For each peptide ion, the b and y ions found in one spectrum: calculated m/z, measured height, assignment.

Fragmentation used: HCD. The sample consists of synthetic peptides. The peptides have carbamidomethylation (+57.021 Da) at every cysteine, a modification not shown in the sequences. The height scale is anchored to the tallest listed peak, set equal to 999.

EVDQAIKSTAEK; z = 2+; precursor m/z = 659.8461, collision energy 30
<mz>147.113</mz><i>609</i> = y1
<mz>229.118</mz><i>40</i> = b2
<mz>276.155</mz><i>390</i> = y2
<mz>344.145</mz><i>10</i> = b3
<mz>347.193</mz><i>330</i> = y3
<mz>392.714</mz><i>100</i> = b7 2+
<mz>436.230</mz><i>30</i> = b8 2+
<mz>448.240</mz><i>320</i> = y4
<mz>535.272</mz><i>999</i> = y5
<mz>543.241</mz><i>90</i> = b5
<mz>586.793</mz><i>20</i> = b11 2+
<mz>656.325</mz><i>60</i> = b6
<mz>784.420</mz><i>390</i> = b7
<mz>871.452</mz><i>120</i> = b8
<mz>972.500</mz><i>140</i> = b9
<mz>1043.537</mz><i>260</i> = b10
<mz>1172.579</mz><i>330</i> = b11

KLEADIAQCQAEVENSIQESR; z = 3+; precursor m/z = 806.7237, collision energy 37
<mz>175.119</mz><i>320</i> = y1
<mz>242.186</mz><i>70</i> = b2
<mz>262.151</mz><i>679</i> = y2
<mz>335.692</mz><i>20</i> = b6 2+
<mz>391.194</mz><i>360</i> = y3
<mz>435.240</mz><i>100</i> = b8 2+
<mz>442.266</mz><i>140</i> = b4
<mz>515.255</mz><i>100</i> = b9 2+
<mz>519.252</mz><i>599</i> = y4
<mz>557.293</mz><i>440</i> = b5
<mz>579.285</mz><i>50</i> = b10 2+
<mz>614.803</mz><i>130</i> = b11 2+
<mz>632.336</mz><i>360</i> = y5
<mz>670.377</mz><i>769</i> = b6
<mz>719.368</mz><i>519</i> = y6
<mz>741.414</mz><i>569</i> = b7
<mz>833.411</mz><i>869</i> = y7
<mz>869.473</mz><i>490</i> = b8
<mz>962.454</mz><i>999</i> = y8
<mz>1029.503</mz><i>130</i> = b9
<mz>1061.522</mz><i>689</i> = y9
<mz>1157.562</mz><i>70</i> = b10
<mz>1190.565</mz><i>460</i> = y10
<mz>1228.599</mz><i>50</i> = b11
<mz>1261.602</mz><i>370</i> = y11
<mz>1357.642</mz><i>70</i> = b12
<mz>1389.661</mz><i>50</i> = y12
<mz>1456.710</mz><i>20</i> = b13
<mz>1549.691</mz><i>30</i> = y13

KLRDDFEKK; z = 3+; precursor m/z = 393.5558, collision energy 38
<mz>147.113</mz><i>999</i> = y1
<mz>275.208</mz><i>428</i> = y2
<mz>314.674</mz><i>95</i> = b5 2+
<mz>404.250</mz><i>95</i> = y3
<mz>513.314</mz><i>95</i> = b4
<mz>525.783</mz><i>190</i> = y8 2+
<mz>628.341</mz><i>381</i> = b5
<mz>775.410</mz><i>95</i> = b6
<mz>904.452</mz><i>523</i> = b7

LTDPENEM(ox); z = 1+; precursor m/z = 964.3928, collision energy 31
<mz>166.053</mz><i>160</i> = y1
<mz>295.096</mz><i>70</i> = y2
<mz>330.166</mz><i>90</i> = b3
<mz>409.139</mz><i>250</i> = y3
<mz>427.219</mz><i>30</i> = b4
<mz>556.261</mz><i>120</i> = b5
<mz>635.234</mz><i>999</i> = y5
<mz>670.304</mz><i>90</i> = b6
<mz>750.261</mz><i>110</i> = y6
<mz>799.347</mz><i>160</i> = b7

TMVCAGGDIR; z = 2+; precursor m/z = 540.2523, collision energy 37
<mz>175.119</mz><i>130</i> = y1
<mz>233.095</mz><i>529</i> = b2
<mz>288.203</mz><i>999</i> = y2
<mz>332.164</mz><i>50</i> = b3
<mz>374.674</mz><i>30</i> = y7 2+
<mz>403.230</mz><i>10</i> = y3
<mz>460.251</mz><i>20</i> = y4
<mz>517.273</mz><i>220</i> = y5
<mz>588.310</mz><i>390</i> = y6
<mz>748.341</mz><i>599</i> = y7
<mz>847.409</mz><i>440</i> = y8
<mz>978.450</mz><i>10</i> = y9

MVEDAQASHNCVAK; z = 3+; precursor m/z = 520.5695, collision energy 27
<mz>147.113</mz><i>20</i> = y1
<mz>218.150</mz><i>30</i> = y2
<mz>231.116</mz><i>160</i> = b2
<mz>360.159</mz><i>10</i> = b3
<mz>443.714</mz><i>10</i> = y8 2+
<mz>507.743</mz><i>20</i> = y9 2+
<mz>543.261</mz><i>100</i> = y10 2+
<mz>591.292</mz><i>30</i> = y5
<mz>600.775</mz><i>160</i> = y11 2+
<mz>665.296</mz><i>999</i> = y12 2+
<mz>714.830</mz><i>380</i> = y13 2+
<mz>728.351</mz><i>30</i> = y6
<mz>815.383</mz><i>60</i> = y7
<mz>886.420</mz><i>60</i> = y8

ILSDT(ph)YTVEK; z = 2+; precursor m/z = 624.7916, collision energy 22
<mz>147.113</mz><i>40</i> = y1
<mz>227.175</mz><i>390</i> = b2
<mz>276.155</mz><i>50</i> = y2
<mz>314.207</mz><i>20</i> = b3
<mz>375.224</mz><i>30</i> = y3
<mz>429.234</mz><i>20</i> = b4
<mz>476.271</mz><i>40</i> = y4
<mz>511.708</mz><i>90</i> = y8 2+
<mz>568.250</mz><i>180</i> = y9 2+
<mz>639.335</mz><i>40</i> = y5
<mz>820.349</mz><i>30</i> = y6
<mz>935.376</mz><i>60</i> = y7
<mz>1022.408</mz><i>999</i> = y8
<mz>1102.470</mz><i>20</i> = b9
<mz>1135.492</mz><i>120</i> = y9

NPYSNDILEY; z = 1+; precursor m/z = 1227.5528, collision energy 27
<mz>212.103</mz><i>130</i> = b2
<mz>311.124</mz><i>20</i> = y2
<mz>375.166</mz><i>370</i> = b3
<mz>424.208</mz><i>40</i> = y3
<mz>462.198</mz><i>290</i> = b4
<mz>576.241</mz><i>110</i> = b5
<mz>691.268</mz><i>999</i> = b6
<mz>766.362</mz><i>20</i> = y6
<mz>804.352</mz><i>779</i> = b7
<mz>853.394</mz><i>30</i> = y7
<mz>917.436</mz><i>300</i> = b8
<mz>1016.457</mz><i>10</i> = y8
<mz>1046.479</mz><i>280</i> = b9
<mz>1113.510</mz><i>170</i> = y9

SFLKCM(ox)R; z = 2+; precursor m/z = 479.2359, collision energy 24
<mz>175.119</mz><i>60</i> = y1
<mz>235.108</mz><i>789</i> = b2
<mz>305.644</mz><i>200</i> = y4 2+
<mz>322.154</mz><i>50</i> = y2
<mz>348.192</mz><i>160</i> = b3
<mz>362.186</mz><i>999</i> = y5 2+
<mz>435.720</mz><i>290</i> = y6 2+
<mz>476.287</mz><i>30</i> = b4
<mz>482.185</mz><i>629</i> = y3
<mz>610.280</mz><i>709</i> = y4
<mz>636.317</mz><i>30</i> = b5
<mz>723.364</mz><i>609</i> = y5
<mz>783.353</mz><i>30</i> = b6